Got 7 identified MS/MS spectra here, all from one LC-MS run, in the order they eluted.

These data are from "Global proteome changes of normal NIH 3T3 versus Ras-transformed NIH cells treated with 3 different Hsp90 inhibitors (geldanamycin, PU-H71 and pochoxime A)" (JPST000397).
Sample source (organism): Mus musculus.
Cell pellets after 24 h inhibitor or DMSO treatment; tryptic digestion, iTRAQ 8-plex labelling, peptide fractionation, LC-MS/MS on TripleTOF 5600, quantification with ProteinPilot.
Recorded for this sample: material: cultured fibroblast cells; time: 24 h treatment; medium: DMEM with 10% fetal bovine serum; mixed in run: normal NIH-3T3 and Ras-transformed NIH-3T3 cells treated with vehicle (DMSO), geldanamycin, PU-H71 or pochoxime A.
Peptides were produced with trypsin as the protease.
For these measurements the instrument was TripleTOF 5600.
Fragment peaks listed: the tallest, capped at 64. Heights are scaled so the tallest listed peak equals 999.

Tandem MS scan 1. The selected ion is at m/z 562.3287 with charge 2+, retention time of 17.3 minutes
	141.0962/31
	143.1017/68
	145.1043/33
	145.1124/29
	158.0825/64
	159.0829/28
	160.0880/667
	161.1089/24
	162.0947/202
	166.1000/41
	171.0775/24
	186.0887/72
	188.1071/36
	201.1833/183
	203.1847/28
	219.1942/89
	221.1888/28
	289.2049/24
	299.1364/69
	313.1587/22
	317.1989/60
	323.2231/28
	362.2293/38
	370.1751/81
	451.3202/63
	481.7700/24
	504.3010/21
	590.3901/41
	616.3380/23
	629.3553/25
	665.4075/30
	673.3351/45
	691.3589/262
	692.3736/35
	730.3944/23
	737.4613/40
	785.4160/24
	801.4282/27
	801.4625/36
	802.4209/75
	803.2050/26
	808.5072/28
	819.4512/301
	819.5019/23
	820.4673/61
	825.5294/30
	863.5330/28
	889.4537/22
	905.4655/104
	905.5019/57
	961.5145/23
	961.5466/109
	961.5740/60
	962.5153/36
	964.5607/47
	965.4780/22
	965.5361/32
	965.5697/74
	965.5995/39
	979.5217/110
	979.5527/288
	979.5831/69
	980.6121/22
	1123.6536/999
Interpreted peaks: y1 (451.3202); y4 (825.5294); b2 (171.0775); b3 (299.1364); b4 (370.1751); y2-NH3 (590.3901); y3-NH3 (737.4613); y4-NH3 (808.5072); parent (1123.6536)
What it could be:
- [Acetyl]-AGQAFRK[iTRAQ8plex] (confidence 90%)

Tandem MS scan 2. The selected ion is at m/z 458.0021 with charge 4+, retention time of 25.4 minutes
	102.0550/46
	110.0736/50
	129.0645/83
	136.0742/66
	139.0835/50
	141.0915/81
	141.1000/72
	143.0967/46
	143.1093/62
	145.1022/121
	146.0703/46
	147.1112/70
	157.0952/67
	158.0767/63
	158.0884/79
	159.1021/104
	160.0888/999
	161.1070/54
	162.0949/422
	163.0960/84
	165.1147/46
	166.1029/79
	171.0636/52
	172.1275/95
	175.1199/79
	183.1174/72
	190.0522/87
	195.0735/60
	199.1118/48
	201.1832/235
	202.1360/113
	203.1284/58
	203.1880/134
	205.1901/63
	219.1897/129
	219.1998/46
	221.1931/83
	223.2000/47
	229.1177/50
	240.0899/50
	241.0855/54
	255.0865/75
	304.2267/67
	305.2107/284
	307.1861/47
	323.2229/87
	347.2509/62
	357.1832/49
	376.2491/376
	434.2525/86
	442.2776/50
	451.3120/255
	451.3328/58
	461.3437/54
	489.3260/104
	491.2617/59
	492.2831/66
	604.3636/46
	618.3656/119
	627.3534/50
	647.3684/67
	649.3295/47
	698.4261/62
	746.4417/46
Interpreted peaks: y1 (451.3120); b1 (376.2491); b2 (489.3260); b3 (618.3656); b4 (746.4417); a2 (461.3437); Imm-E (102.0550); tag ion (305.2107)
What it could be:
- [iTRAQ8plex]-ALEQQVEEM[Oxidation]K[iTRAQ8plex] (confidence 90%)

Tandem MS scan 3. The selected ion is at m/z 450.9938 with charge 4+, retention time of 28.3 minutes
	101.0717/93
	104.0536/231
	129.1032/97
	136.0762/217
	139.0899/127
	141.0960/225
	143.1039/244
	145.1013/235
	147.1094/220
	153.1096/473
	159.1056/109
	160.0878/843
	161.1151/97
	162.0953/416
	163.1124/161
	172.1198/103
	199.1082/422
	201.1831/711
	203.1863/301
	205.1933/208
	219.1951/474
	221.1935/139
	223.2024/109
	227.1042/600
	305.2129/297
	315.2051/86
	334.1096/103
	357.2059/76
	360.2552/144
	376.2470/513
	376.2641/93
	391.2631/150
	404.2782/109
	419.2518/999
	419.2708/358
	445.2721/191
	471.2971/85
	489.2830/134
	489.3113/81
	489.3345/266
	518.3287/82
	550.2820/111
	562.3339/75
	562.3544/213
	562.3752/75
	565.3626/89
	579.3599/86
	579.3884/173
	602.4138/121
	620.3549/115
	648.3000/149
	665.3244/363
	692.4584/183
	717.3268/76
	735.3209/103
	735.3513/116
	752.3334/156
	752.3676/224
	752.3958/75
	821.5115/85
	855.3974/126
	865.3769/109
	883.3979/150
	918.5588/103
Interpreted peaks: y3 (692.4584); y4 (821.5115); y5 (918.5588); b1 (419.2518); b3 (665.3244); b4 (752.3676); b5 (883.3979); y2-NH3 (562.3544); b3-NH3 (648.3000); b4-NH3 (735.3209); b5-H2O (865.3769); a1 (391.2631); a5 (855.3974); int(MDS) (334.1096); Imm-Q (101.0717); Imm-M (104.0536); tag ion (305.2129)
What it could be:
- [iTRAQ8plex]-NMDSMPELQK[iTRAQ8plex] (confidence 99%)

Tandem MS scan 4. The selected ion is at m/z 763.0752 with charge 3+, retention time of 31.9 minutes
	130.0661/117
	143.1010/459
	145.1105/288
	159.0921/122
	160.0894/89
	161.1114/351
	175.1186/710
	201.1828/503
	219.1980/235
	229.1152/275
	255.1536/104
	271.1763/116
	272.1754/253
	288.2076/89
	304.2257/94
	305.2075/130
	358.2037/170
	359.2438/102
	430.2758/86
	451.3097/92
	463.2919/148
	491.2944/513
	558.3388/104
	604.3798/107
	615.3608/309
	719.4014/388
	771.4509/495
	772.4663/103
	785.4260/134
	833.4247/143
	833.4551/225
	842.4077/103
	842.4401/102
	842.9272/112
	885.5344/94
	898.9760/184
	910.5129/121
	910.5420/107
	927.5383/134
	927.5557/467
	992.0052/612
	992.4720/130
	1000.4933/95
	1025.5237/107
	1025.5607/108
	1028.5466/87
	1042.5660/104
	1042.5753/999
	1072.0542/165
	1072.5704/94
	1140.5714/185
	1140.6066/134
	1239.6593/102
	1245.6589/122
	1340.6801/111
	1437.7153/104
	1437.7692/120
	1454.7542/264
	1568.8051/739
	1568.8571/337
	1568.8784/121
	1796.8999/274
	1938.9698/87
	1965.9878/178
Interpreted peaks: y1 (175.1186); y2 (288.2076); y3 (359.2438); y4 (430.2758); y5 (558.3388); y6 (615.3608); y8 (771.4509); y9 (927.5557); y10 (1042.5753); y14 (1454.7542); y15 (1568.8051); y16++ (842.4401); y17 (1796.8999); y17++ (898.9760); b1 (491.2944); b2 (604.3798); b3 (719.4014); b4 (833.4551); b8 (1245.6589); b16++ (1000.4933); y2-NH3 (271.1763); y9-NH3 (910.5129); y10-NH3 (1025.5607); y11-NH3 (1140.5714); y12-NH3 (1239.6593); y13-NH3 (1340.6801); y14-NH3 (1437.7692); y16-H2O++ (833.4247); b16-NH3++ (992.0052); a1 (463.2919); Imm-W (159.0921)
What it could be:
- [iTRAQ8plex]-WIDNPTVDDRGVGQAAIR (confidence 99%)

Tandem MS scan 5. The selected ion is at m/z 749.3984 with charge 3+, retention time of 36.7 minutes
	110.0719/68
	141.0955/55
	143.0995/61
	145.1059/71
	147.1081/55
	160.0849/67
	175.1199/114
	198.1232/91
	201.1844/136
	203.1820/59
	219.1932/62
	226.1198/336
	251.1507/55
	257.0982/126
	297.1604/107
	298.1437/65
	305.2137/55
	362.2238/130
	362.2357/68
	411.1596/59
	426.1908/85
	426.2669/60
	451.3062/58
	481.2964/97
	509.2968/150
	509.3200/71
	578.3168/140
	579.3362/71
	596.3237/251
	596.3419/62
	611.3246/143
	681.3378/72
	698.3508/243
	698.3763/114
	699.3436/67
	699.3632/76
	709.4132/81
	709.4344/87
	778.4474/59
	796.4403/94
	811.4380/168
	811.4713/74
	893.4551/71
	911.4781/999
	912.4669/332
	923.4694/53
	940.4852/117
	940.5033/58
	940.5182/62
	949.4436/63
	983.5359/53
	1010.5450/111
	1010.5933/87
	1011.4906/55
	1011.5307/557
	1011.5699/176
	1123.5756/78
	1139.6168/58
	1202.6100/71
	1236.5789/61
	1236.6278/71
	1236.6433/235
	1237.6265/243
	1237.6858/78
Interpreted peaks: y1 (175.1199); y5 (611.3246); y6 (698.3508); y7 (811.4380); y8 (940.4852); y9 (1011.5307); y11 (1236.6278); b1 (362.2357); b2 (509.2968); b3 (596.3419); b4 (709.4132); b5 (796.4403); b6 (911.4781); b7 (1010.5450); y5-H2O++ (297.1604); y6-NH3 (681.3378); y8-NH3 (923.4694); b3-H2O (578.3168); b5-H2O (778.4474); b6-H2O (893.4551); int(PQ-CO) (198.1232); int(PQ) (226.1198); int(HL) (251.1507); int(SGEH) (411.1596); Imm-H (110.0719); tag ion (305.2137)
What it could be:
- [iTRAQ8plex]-GFSLSDVPQAEISGEHLR (confidence 99%)

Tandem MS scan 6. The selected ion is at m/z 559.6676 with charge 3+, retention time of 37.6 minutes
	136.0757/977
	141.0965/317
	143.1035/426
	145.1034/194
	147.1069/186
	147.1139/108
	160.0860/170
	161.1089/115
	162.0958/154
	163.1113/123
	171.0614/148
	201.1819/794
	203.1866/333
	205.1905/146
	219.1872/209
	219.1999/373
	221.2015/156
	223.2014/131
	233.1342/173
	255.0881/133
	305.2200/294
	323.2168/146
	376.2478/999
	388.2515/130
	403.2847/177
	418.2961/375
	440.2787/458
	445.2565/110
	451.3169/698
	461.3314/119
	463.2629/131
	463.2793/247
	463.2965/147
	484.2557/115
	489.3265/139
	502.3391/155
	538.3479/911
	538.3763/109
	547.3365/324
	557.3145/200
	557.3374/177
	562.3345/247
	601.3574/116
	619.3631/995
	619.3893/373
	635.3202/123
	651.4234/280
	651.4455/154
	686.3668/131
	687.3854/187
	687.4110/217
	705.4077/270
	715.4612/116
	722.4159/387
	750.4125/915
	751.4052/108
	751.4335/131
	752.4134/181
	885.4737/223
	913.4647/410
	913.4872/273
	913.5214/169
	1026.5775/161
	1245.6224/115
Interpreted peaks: y1 (451.3169); y2 (538.3479); y3 (651.4234); b1 (376.2478); b2 (463.2793); b4 (619.3631); b5 (750.4125); b6 (913.4647); b7 (1026.5775); b4-H2O (601.3574); a5 (722.4159); a6 (885.4737); Imm-Y (136.0757)
What it could be:
- [iTRAQ8plex]-ASVGMYLISK[iTRAQ8plex] (confidence 99%)

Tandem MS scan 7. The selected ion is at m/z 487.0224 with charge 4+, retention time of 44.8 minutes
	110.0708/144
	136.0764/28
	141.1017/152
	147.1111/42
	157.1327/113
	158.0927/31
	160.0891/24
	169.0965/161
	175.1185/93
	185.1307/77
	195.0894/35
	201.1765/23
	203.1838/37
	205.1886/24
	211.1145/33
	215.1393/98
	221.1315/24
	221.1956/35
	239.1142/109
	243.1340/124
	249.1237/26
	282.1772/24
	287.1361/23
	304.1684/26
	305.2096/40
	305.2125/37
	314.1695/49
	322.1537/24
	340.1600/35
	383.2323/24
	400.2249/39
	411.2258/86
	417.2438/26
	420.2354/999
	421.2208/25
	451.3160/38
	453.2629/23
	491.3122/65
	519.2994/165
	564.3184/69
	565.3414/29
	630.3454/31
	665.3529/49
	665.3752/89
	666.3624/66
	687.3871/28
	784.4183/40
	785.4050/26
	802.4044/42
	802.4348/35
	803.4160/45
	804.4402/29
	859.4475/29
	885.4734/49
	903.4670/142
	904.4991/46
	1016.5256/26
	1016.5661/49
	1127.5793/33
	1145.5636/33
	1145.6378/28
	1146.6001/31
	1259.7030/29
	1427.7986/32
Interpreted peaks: y1 (175.1185); y3 (417.2438); y4 (564.3184); y5 (665.3529); y6 (802.4348); y7 (903.4670); y8 (1016.5661); b1 (420.2354); b2 (519.2994); b4 (687.3871); y1-NH3 (158.0927); y2-NH3 (287.1361); y3-NH3 (400.2249); y6-H2O (784.4183); y6-NH3 (785.4050); y7-H2O (885.4734); y9-H2O (1127.5793); a2 (491.3122); int(PA-CO) (141.1017); int(PA) (169.0965); int(IT) (215.1393); int(TH) (239.1142); int(LE) (243.1340); int(TF) (249.1237); int(ALE) (314.1695); int(THT) (340.1600); int(PALE) (411.2258); Imm-H (110.0708); tag ion (305.2125)
What it could be:
- [iTRAQ8plex]-DVPALEITHTFLER (confidence 99%)